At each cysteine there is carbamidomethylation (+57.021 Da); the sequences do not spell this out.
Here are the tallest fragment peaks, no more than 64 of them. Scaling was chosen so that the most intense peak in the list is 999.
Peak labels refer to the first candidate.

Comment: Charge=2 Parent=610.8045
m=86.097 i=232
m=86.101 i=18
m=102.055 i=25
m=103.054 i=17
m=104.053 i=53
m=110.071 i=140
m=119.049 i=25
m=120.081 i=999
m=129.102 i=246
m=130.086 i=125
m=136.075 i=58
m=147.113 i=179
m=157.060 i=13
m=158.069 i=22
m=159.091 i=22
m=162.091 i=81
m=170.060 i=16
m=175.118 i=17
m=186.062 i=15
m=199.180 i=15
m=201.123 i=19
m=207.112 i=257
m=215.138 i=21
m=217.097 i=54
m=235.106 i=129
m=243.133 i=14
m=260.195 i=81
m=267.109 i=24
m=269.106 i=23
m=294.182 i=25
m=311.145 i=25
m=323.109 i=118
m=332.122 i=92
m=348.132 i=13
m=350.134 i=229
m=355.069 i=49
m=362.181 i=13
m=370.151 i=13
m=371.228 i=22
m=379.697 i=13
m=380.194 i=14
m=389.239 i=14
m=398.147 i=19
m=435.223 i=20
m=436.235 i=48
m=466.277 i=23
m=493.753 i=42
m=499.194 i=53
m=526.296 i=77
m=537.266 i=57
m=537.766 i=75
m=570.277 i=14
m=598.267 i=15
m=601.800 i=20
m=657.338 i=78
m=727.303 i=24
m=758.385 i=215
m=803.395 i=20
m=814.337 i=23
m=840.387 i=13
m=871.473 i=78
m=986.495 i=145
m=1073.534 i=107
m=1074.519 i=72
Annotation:
immonium F: 120.081
a2: 207.112
y1-H2O: 129.102
immonium L/I: 86.097
b3: 350.134
y6: 758.385
y1: 147.113
y8: 986.495
immonium H: 110.071
b2: 235.106
y1-NH3: 130.086
y9: 1073.534
b3-H2O: 332.122
y2: 260.195
y5: 657.338
y7: 871.473
y4: 526.296
y9 2+ iso1: 537.766
y9 2+: 537.266
b2-H2O: 217.097
immonium M: 104.053
internal TMHE: 499.194
y7 2+: 436.235
y8 2+: 493.753
immonium E: 102.055
internal HE: 267.109
internal MH: 269.106
y3-H2O: 371.228
internal LT: 215.138
parent-H2O 2+: 601.800
internal MHE: 398.147
y3: 389.239
internal HEL: 380.194
internal EL: 243.133
internal TMH: 370.151
y6 2+: 379.697
internal HEL-H2O: 362.181
Peptide matches:
* FSDLTMHELK, 0.99
Chemical formula: C54H85N13O17S
Explained intensity: 84%
Bond coverage: 9 of 9
Protein match: Transcription elongation factor SPT5 (SUPT5H, O00267)
Residues: 503-512
Taxon: Homo sapiens

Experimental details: Species sampled: Homo sapiens. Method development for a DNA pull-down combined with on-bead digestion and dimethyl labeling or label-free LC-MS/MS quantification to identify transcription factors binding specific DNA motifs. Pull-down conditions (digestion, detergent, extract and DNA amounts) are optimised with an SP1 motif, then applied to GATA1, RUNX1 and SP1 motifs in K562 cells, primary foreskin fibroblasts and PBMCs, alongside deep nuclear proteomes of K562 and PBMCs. Conditions of this sample: strain: K562; treatment: none (nuclear proteome); extract: nuclear extract, FASP digest; method: label-free, SAX fractionation; fraction: SAX pH 5. Ion dissociation was performed by HCD.